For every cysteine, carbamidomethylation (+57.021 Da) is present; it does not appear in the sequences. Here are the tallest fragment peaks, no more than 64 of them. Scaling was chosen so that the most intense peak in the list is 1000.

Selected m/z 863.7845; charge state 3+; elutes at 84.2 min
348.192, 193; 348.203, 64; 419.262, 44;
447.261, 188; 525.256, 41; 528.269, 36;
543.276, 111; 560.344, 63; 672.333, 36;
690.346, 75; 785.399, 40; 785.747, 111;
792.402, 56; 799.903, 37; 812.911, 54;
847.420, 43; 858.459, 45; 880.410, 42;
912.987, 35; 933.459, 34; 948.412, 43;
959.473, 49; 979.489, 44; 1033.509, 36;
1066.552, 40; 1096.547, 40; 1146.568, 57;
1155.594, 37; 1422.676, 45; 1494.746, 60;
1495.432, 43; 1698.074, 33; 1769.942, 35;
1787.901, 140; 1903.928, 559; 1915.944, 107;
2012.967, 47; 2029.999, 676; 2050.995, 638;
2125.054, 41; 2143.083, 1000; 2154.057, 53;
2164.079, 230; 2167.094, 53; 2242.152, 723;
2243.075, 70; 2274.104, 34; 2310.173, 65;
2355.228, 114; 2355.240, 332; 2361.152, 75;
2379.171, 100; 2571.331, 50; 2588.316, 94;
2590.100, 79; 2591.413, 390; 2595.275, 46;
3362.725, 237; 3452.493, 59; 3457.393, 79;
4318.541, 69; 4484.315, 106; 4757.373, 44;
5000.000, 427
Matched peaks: 792.40 is y6 | 1787.90 is y14 | 1915.94 is y15 +Q | 2030.00 is y16 +N | 2143.08 is y17 +I | 2242.15 is y18 +V | 2355.24 is y19 +L | 785.75 is y19^3+ | 348.19 is b3 +AYL | 447.26 is b4 +V | 560.34 is b5 +I | 2012.97 is y16-NH3
Peptide call: AYLVINQYESILDKFPYQQTR (prob. 90%)
Mods: none
Calculated mass: 2588.3275 Da
Error: +1.6 ppm
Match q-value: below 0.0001
Order not fixed by the main ion series: A1-Y2, Y8-F15, P16-R21

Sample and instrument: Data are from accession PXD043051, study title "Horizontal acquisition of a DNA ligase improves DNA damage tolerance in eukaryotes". Sample species: Adineta vaga. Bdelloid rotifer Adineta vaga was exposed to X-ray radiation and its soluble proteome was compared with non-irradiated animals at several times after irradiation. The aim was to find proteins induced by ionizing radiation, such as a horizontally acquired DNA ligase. Sample conditions: material: whole animal soluble protein extract. Digestion: trypsin. Which instrument? timsTOF Pro.